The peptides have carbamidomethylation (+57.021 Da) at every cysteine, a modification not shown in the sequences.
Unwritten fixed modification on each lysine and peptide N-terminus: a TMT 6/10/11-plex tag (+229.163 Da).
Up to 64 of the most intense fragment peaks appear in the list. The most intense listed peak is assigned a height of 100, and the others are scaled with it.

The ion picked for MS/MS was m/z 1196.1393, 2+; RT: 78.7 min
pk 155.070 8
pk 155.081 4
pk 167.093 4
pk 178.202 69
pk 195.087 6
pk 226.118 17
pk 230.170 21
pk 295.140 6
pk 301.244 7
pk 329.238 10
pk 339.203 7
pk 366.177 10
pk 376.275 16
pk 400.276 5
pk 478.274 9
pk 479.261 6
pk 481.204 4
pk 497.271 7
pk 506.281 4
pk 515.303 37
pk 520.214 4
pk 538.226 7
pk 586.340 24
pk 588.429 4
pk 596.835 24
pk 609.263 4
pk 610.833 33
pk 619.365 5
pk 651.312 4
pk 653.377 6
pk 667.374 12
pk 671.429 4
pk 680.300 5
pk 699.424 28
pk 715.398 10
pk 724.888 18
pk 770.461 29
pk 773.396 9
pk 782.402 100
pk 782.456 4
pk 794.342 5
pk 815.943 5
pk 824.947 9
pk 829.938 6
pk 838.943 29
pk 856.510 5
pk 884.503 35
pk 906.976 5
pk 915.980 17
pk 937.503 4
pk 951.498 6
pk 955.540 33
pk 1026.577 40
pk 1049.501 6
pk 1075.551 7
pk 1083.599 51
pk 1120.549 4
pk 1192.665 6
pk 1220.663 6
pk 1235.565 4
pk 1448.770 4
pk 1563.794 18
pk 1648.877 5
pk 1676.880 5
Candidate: VADALANAAGHLDDLPGALSALS
Estimated probability: 99%
Modifications: only the fixed ones; Calculated monoisotopic mass: 2390.2644 Da; Precursor mass error: -0.2 ppm; Bonds covered: 17 of 22; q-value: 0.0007; Specificity: one end was not made by the enzyme
Fragment matches: 782.40 = b14 2+ | 1083.60 = b10 | 1026.58 = b9 | 515.30 = b3 | 884.50 = b7 | 955.54 = b8 | 610.83 = b11 2+ | 838.94 = b15 2+ | 770.46 = b6 | 699.42 = b5 | 586.34 = b4 | 230.17 = tag ion | 724.89 = b13 2+ | 1563.79 = b14 | 915.98 = b17 2+ | 226.12 = internal PGA | 667.37 = b12 2+ | 366.18 = internal HLD | 715.40 = y8 | 329.24 = b1 | 773.40 = b14-H2O 2+ | 301.24 = a1 | 339.20 = internal LPGA | 497.27 = internal PGALSA | 1220.66 = b11 | 829.94 = b15-H2O 2+ | 951.50 = b18 2+ | 1192.67 = a11 | 195.09 = internal GH | 906.98 = b17-H2O 2+ | 856.51 = a7 | 1648.88 = a15 | 1676.88 = b15 | 400.28 = b2 | 481.20 = internal HLDD | 671.43 = a5 | 167.09 = internal GH-CO | 155.08 = internal PG | 1448.77 = b13

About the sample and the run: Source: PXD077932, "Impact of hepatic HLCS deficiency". Biological source: Mus musculus. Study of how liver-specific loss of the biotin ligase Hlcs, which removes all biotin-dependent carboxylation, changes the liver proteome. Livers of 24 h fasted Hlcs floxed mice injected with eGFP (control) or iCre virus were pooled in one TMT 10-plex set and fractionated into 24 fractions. Sample conditions: run type: fraction series; material: liver; genotype: Hlcs floxed; time: 24 h fasted; tmt mix: eGFP-injected control and iCre-injected Hlcs liver knockout; fraction: 8. Proteins were proteolysed with trypsin. Acquired on Orbitrap Fusion Lumos with HCD.